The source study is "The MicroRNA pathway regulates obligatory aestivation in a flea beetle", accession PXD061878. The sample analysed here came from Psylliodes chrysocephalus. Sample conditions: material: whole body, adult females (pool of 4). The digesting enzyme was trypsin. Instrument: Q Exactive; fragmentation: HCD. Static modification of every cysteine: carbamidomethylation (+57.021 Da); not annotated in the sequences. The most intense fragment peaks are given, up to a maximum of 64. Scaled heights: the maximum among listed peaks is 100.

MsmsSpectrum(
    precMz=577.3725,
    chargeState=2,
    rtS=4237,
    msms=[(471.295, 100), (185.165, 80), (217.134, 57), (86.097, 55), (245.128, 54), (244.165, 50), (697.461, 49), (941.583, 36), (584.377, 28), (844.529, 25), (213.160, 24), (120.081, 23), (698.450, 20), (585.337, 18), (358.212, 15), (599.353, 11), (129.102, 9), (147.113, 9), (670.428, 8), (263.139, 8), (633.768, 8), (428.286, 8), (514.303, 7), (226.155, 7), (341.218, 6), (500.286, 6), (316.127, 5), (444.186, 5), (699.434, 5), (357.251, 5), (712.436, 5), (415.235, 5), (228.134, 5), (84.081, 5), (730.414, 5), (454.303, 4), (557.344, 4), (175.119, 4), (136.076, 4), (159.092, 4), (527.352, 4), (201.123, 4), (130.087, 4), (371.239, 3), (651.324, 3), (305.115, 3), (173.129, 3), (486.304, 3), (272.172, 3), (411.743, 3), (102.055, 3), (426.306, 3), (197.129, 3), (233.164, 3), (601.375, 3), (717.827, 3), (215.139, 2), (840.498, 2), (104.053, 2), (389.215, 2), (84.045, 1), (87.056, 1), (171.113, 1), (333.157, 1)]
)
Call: VIPFLGVALPK
Estimated confidence: very high, 99%
Next best: nothing close
Modifications: none; Calculated monoisotopic mass: 1152.7271 Da; Share of listed intensity explained: 81%; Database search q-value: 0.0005; Source protein: Exportin-2 (PSYICH_LOCUS1093, A0A9P0CFQ9); Organism: Psylliodes chrysocephalus
Peak assignments: K-NH3 immonium (84.081) | L/I immonium (86.097) | F immonium (120.081) | y1-H2O (129.102) | y1-NH3 (130.087) | y1 (147.113) | LG internal (171.113) | a2 (185.165) | b2 (213.160) | PF-CO internal (217.134) | y2-H2O (226.155) | GVA internal (228.134) | y2 (244.165) | PF internal (245.128) | LGVA internal (341.218) | y3 (357.251) | IPF internal (358.212) | PFLG internal (415.235) | y4 (428.286) | y9(2+) (471.295) | PFLGV internal (514.303) | y5 (527.352) | y6 (584.377) | PFLGVA internal (585.337) | y7 (697.461) | y8 (844.529) | y9 (941.583)